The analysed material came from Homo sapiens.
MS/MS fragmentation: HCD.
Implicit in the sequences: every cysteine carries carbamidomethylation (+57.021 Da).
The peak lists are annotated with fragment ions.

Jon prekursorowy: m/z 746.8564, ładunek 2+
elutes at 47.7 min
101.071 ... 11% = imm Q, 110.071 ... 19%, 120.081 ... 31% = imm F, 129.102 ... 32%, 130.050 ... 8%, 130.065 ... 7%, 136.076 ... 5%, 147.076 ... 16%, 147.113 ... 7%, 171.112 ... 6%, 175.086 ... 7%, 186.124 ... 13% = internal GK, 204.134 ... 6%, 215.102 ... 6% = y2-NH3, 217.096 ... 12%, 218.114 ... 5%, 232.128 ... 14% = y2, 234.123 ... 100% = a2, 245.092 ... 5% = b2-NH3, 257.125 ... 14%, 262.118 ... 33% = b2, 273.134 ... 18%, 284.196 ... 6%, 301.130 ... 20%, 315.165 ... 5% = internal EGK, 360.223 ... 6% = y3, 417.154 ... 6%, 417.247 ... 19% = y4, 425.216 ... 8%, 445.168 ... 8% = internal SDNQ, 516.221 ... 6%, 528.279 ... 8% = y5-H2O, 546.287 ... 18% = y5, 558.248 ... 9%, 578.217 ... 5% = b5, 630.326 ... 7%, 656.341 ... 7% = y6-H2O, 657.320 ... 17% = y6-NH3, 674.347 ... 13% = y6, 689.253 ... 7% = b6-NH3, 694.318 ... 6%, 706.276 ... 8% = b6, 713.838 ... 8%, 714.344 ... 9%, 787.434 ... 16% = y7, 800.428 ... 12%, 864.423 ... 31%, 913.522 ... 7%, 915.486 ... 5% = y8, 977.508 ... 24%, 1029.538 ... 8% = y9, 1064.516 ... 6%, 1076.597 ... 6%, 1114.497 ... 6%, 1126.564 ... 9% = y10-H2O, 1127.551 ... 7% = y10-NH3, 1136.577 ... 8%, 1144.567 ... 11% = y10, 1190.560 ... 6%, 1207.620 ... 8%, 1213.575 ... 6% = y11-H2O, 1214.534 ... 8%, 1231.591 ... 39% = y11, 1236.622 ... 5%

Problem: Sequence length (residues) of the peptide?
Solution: Its length is 13 residues.

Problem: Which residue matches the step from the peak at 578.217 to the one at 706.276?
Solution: Observed 128.059, residue mass 128.059, matched to glutamine (Q).

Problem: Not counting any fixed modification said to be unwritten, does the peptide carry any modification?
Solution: No modifications to list.

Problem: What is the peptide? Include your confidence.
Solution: {"NFSDNQLQEGKNV": "99%"}
Likely also present: AGQCVIGLQM[Oxidation]GTNK/2 at m/z 746.87, with y1 147.113, b3 257.125, b4 417.154, b5 516.221, y6 694.318, y8 864.423, y9 977.508